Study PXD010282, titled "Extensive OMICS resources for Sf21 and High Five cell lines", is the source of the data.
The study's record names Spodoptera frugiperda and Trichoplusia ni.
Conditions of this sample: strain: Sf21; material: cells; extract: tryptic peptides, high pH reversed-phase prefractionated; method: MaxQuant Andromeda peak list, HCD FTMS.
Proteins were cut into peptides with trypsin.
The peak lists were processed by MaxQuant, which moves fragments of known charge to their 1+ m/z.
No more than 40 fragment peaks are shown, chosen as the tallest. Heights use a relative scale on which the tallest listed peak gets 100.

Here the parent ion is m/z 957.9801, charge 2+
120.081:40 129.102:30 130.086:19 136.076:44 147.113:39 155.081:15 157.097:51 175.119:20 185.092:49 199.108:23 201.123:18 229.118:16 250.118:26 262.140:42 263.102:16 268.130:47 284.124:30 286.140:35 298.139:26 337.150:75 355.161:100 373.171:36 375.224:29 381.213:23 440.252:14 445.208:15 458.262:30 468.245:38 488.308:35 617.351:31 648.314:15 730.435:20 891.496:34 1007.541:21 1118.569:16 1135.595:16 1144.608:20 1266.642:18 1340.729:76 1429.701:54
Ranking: {"SPTSIYMQNYLELLDK": 0.99}
Modifications: none
Elemental formula: C86H135N19O28S
Intensity explained: 63%
Bond coverage: 13 of 15
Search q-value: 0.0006
Protein's organism: Spodoptera frugiperda
Measured neutral mass: 1913.946 Da
Assigned peaks: 147.113: y1 | 262.140: y2 | 375.224: y3 | 488.308: y4 | 617.351: y5 | 730.435: y6 | 1007.541: y8 | 1135.595: y9 | 1266.642: y10 | 1429.701: y11 | 185.092: b2 | 286.140: b3 | 373.171: b4 | 129.102: y1-18 | 130.086: y1-17 | 1118.569: y9-17 | 268.130: b3-18 | 355.161: b4-18 | 468.245: b5-18 | 157.097: a2 | 199.108: int. PT | 201.123: int. SI | 229.118: int. LD | 136.076: Y immonium